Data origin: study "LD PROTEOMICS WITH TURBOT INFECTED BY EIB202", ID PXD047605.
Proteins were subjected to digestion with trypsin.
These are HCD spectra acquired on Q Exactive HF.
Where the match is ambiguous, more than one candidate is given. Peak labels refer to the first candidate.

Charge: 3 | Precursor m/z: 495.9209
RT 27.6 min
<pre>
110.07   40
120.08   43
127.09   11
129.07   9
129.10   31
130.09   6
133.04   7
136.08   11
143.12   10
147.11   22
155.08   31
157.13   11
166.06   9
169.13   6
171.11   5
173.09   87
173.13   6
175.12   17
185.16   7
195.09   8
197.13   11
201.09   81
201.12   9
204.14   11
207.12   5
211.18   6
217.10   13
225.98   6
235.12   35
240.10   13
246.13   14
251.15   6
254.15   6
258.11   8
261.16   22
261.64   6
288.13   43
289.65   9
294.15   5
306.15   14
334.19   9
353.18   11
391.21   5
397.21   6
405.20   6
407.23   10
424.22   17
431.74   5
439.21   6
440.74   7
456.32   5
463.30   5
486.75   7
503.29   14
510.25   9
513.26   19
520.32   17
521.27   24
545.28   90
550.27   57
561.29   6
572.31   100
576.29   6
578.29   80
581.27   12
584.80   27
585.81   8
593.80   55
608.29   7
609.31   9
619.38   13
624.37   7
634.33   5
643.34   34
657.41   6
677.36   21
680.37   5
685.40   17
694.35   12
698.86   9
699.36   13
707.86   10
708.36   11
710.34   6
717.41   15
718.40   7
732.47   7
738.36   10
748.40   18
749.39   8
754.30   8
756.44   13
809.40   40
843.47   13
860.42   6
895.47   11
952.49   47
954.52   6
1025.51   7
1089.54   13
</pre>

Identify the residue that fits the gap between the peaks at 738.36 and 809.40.
Gap of 71.04 observed, consistent with residue mass 71.04 for alanine (A).

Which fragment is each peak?
147.11 -> y1, 204.14 -> y2, 424.22 -> y4, 578.29 -> y6, 289.65 -> y6(2+), 677.36 -> y7, 748.40 -> y8, 895.47 -> y9, 952.49 -> y10, 1089.54 -> y11, 545.28 -> y11(2+), 593.80 -> y12(2+), 643.34 -> y13(2+), 707.86 -> y14(2+), 201.09 -> b2, 397.21 -> b4, 738.36 -> b7, 809.40 -> b8, 405.20 -> b8(2+), 129.10 -> y1-18, 130.09 -> y1-17, 698.86 -> y14-18(2+), 173.09 -> a2, 127.09 -> int. GP-28, 143.12 -> int. AV-28, 155.08 -> int. GP, 169.13 -> int. VP-28, 171.11 -> int. AV, 195.09 -> int. HG, 197.13 -> int. VP, 235.12 -> int. PH, 334.19 -> int. VPH, 439.21 -> int. PHGF, 510.25 -> int. PHGFA, 609.31 -> int. PHGFAV, 110.07 -> imm(H), 120.08 -> imm(F), 136.08 -> imm(Y), 699.36 -> y14-18(2+) 13C, 708.36 -> y14(2+) 13C

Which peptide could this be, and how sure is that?
AEVPHGFAVGPYGGK (very strong)

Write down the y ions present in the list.
y1, y2, y4, y6, y7, y8, y9, y10, y11, y12, y13 and y14.

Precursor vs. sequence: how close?
The error is -0.2 ppm, given a calculated m/z of 495.9210.

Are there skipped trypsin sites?
None present.

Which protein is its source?
Sushi domain-containing protein (A0A8D3B9S7), residues 452 to 466; number of other genes with the same peptide: 2.